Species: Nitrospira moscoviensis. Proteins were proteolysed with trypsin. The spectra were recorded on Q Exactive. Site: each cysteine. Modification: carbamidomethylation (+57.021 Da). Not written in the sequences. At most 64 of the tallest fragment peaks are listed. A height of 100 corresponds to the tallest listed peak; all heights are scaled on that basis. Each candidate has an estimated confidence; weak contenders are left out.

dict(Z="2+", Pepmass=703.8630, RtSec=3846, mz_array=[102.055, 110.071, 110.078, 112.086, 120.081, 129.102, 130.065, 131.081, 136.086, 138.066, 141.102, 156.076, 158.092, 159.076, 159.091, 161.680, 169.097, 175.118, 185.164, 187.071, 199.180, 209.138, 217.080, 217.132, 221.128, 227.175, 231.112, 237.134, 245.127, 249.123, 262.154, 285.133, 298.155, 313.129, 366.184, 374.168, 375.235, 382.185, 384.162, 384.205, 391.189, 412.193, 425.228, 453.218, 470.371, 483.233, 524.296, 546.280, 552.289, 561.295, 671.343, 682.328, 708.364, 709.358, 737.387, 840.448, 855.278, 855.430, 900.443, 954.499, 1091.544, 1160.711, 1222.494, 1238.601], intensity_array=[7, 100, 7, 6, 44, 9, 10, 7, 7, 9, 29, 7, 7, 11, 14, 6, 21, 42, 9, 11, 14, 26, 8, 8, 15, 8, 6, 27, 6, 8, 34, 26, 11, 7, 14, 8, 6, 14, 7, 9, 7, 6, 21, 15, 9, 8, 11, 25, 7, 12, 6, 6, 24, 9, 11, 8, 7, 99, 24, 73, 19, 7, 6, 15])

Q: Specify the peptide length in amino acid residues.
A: Peptide length = 12 residues.

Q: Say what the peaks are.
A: imm(E) (102.055) | imm(H) (110.071) | imm(R-NH3) (112.086) | imm(F) (120.081) | a2 (141.102) | y1-NH3 (158.092) | b2 (169.097) | y1 (175.118) | internal HV-CO (209.138) | internal SE (217.080) | internal PF-CO (217.132) | internal HV (237.134) | internal PF (245.127) | internal FH (285.133) | b3-H2O (298.155) | y3-NH3 (374.168) | internal PFH (382.185) | y3 (391.189) | a4 (425.228) | b4 (453.218) | a5 (524.296) | y9++ (546.280) | b5 (552.289) | y5 (561.295) | y6 (708.364) | y7 (855.430) | y8 (954.499) | y9 (1091.544)

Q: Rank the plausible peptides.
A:
1. APFHVFFAVSER [99%]

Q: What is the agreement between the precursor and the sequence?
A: Referenced to the computed m/z of 703.8644, the error is -2.0 ppm.

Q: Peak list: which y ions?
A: y1, y3, y5, y6, y7, y8 and y9.